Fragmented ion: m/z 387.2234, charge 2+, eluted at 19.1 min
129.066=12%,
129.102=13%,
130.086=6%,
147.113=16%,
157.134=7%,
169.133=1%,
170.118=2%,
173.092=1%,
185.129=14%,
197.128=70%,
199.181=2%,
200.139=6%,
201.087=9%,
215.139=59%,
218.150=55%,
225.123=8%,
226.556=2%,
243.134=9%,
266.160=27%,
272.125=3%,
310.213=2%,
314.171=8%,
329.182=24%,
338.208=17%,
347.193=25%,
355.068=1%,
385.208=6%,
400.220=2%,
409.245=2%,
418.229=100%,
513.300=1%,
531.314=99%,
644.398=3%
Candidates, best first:
1) EILAEAK, probability 95%
Molecular formula: C34H60N8O12
Matched intensity: 85%
Bonds covered: 6 of 6
Order taken from the database: none
Assignments: {"y1-H2O": 129.102, "y1-NH3": 130.086, "y1": 147.113, "internal LA-CO": 157.134, "internal AE-CO": 173.092, "internal LA": 185.129, "y2-H2O": 200.139, "internal AE": 201.087, "a2": 215.139, "y2": 218.150, "b2-H2O": 225.123, "b2": 243.134, "y5^2": 266.160, "internal AEA": 272.125, "internal LAE": 314.171, "y3-H2O": 329.182, "b3-H2O": 338.208, "y3": 347.193, "internal LAEA": 385.208, "y4-H2O": 400.220, "b4-H2O": 409.245, "y4": 418.229, "y5-H2O": 513.300, "y5": 531.314, "y6": 644.398}

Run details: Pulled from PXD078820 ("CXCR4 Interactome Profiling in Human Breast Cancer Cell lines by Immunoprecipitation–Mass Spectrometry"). Origin (species): Homo sapiens. The sample: material: breast cancer cells; treatment: IgG control immunoprecipitation. Digestion of the proteins employed trypsin. Precursors were fragmented using HCD; instrument: Q Exactive HF.